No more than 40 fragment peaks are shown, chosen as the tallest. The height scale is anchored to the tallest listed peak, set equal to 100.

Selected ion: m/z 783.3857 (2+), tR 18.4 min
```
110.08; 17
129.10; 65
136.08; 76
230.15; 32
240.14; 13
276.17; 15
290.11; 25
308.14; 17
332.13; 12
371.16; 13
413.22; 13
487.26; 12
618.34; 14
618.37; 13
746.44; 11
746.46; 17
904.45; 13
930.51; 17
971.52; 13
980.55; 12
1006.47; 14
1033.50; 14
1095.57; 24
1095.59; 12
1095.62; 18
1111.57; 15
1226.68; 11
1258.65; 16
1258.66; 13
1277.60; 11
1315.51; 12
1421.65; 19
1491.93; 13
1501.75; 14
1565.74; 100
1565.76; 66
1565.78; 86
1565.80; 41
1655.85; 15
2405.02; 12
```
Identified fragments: 618.34 [y5] | 746.44 [y6] | 980.55 [y8] | 1095.57 [y9] | 1258.65 [y10] | 1421.65 [y11] | 308.14 [b3] | 487.26 [y4-H2O] | 290.11 [b3-H2O] | 1565.76 [precursor] | 136.08 [Imm-Y]
Match: GSYYDSFKLQTKE
Estimated probability: 0.99
PTMs: none
Molecular formula: C71H104N16O24
Explained intensity: 31%
Protein: Beta-galactoside alpha-2,6-sialyltransferase 1 (ST6GAL1, P15907)
Position in protein: 32-44
Protein's organism: Homo sapiens
Order not shown by the fragments: G1-S2, S6-F7, L9-E13

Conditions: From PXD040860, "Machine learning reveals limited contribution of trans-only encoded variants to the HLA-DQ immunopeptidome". The analysed material came from Homo sapiens. Recorded for this sample: run type: fraction series; strain: IHW09100; material: HLA-homozygous B lymphoblastoid cells; medium: RPMI with 15% fetal bovine serum and sodium pyruvate; extract: HLA-DQ-bound peptides (SPVL3 antibody affinity eluate); fraction: RP-HPLC fraction 19. Digestion protocol: none (no protease). Acquisition was done on TripleTOF 5600.